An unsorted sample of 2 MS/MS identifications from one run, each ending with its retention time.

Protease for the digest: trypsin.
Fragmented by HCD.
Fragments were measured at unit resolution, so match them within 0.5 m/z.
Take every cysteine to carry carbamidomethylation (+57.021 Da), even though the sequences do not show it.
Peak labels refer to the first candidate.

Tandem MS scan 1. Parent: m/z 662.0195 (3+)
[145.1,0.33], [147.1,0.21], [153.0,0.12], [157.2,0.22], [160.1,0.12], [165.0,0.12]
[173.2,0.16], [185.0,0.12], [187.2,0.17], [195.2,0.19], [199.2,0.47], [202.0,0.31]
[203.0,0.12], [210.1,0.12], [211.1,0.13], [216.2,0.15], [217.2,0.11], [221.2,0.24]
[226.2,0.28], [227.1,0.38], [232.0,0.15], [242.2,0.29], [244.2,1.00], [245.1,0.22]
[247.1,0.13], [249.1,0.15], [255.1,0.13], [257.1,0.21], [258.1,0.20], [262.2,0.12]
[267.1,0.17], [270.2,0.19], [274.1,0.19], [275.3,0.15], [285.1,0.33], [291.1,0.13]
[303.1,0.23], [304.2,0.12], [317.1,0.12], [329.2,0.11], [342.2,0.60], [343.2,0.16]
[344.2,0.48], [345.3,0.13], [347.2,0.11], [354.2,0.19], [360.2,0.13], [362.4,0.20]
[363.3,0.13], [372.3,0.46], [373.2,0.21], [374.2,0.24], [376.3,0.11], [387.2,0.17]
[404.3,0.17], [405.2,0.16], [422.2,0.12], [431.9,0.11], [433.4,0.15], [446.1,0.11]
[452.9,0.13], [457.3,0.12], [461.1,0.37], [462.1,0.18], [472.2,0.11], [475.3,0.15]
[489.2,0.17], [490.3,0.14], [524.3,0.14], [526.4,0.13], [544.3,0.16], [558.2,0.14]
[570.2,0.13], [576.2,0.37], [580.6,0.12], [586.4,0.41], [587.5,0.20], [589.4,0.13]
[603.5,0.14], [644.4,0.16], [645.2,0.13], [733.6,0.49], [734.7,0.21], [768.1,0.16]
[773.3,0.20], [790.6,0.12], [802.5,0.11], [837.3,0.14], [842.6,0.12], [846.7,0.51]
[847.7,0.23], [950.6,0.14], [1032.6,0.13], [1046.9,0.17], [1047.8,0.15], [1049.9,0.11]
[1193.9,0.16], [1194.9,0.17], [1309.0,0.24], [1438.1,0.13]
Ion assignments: [(145.1, "b2"), (147.1, "y1"), (202.0, "b3"), (244.2, "y2"), (285.1, "b4-H2O"), (303.1, "b4"), (372.3, "y3"), (586.4, "y5"), (587.5, "y5 isotope"), (733.6, "y6"), (734.7, "y6 isotope"), (768.1, "y13(2+)"), (773.3, "b8-H2O"), (846.7, "y7"), (847.7, "y7 isotope"), (1046.9, "y9"), (1193.9, "y10"), (1309.0, "y11")]
Interpretation: SGGTFPEDFSILFTIKPK
ID confidence: 0.99
Other contenders: none
Recorded at 95.0 min

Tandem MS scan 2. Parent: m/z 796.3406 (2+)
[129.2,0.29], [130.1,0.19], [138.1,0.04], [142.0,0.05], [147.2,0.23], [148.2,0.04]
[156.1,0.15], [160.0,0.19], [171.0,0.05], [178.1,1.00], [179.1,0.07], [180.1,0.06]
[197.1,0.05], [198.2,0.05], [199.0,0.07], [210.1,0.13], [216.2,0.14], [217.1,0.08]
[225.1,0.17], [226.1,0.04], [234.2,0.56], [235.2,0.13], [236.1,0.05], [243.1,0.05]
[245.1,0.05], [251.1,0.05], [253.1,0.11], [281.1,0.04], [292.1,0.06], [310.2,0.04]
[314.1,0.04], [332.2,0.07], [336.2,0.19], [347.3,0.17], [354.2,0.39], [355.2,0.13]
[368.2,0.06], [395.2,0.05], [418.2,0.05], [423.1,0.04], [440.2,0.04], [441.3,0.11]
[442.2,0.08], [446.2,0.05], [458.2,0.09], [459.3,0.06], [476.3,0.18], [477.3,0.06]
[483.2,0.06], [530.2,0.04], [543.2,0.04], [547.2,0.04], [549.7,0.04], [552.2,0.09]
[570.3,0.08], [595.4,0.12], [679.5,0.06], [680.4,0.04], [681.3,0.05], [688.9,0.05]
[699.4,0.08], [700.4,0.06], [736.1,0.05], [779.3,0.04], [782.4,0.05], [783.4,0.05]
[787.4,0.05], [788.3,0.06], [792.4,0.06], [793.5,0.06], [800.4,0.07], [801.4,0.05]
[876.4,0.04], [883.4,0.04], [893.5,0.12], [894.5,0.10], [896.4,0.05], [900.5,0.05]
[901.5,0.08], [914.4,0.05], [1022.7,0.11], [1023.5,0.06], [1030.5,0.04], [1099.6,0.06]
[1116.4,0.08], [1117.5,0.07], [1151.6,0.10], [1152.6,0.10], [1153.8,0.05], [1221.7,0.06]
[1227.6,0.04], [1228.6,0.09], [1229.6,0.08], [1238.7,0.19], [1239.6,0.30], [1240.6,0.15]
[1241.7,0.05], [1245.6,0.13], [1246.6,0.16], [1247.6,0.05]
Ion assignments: [(129.2, "y1-H2O"), (147.2, "y1"), (216.2, "y2-H2O"), (217.1, "b2"), (234.2, "y2"), (336.2, "b3-H2O"), (347.3, "y3"), (354.2, "b3"), (355.2, "b3 isotope"), (423.1, "b4-H2O"), (441.3, "b4"), (476.3, "y4"), (477.3, "y4 isotope"), (552.2, "b5-H2O"), (570.3, "b5"), (681.3, "b6-H2O"), (699.4, "b6"), (782.4, "b7-H2O"), (792.4, "y7"), (800.4, "b7"), (893.5, "y8"), (896.4, "b8-H2O"), (914.4, "b8"), (1022.7, "y9"), (1023.5, "y9 isotope"), (1116.4, "b10"), (1117.5, "b10 isotope"), (1151.6, "y10"), (1227.6, "b11-H2O"), (1238.7, "y11"), (1245.6, "b11")]
Interpretation: TDHSEETNSDELSK
ID confidence: 0.99
Other contenders: none
Recorded at 22.7 min